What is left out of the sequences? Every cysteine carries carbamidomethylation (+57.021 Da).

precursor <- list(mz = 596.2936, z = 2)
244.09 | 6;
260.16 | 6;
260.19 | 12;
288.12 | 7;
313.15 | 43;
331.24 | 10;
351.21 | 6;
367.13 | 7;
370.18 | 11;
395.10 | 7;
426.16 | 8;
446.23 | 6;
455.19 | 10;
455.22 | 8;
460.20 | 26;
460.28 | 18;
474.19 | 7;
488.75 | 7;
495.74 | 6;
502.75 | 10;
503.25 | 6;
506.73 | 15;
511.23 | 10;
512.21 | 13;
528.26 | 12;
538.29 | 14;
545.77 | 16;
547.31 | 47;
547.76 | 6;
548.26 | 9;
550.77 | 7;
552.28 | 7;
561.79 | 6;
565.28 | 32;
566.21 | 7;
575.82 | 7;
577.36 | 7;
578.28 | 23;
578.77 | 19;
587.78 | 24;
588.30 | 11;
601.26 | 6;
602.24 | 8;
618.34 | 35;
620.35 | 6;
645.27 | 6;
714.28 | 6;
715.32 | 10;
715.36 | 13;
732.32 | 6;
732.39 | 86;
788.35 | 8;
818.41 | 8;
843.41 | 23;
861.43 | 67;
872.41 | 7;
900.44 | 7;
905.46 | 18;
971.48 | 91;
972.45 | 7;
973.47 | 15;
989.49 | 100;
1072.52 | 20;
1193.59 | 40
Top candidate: TTQENASEAIK (99%)
Matched intensity: 59%
Bond coverage: 9 of 10
Protein: Eukaryotic translation initiation factor 5B (FUN12, P39730)
Position in protein: 288-298
Taxon: Saccharomyces cerevisiae
Precursor neutral mass: 1190.573 Da
Order not fixed by the main ion series: I10-K11
Identified fragments: 989.49 y9, 971.48 y9-H2O, 732.39 y7, 861.43 y8, 547.31 y5, 313.15 b3-H2O, 618.34 y6, 460.20 b4, 587.78 prec-NH3++, 843.41 y8-H2O, 1072.52 y10-H2O, 460.28 y4, 545.77 y10++, 715.36 y7-NH3, 260.19 y2, 331.24 y3, 972.45 y9-NH3, 244.09 int EN, 732.32 b7, 645.27 b6

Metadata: The analysed material came from Saccharomyces cerevisiae. Experimental condition: strain: BY4741; material: isolated vacuoles; genotype: vps35 deletion; time: stationary phase. Proteins were digested with trypsin. Mass spectrometer: timsTOF Pro.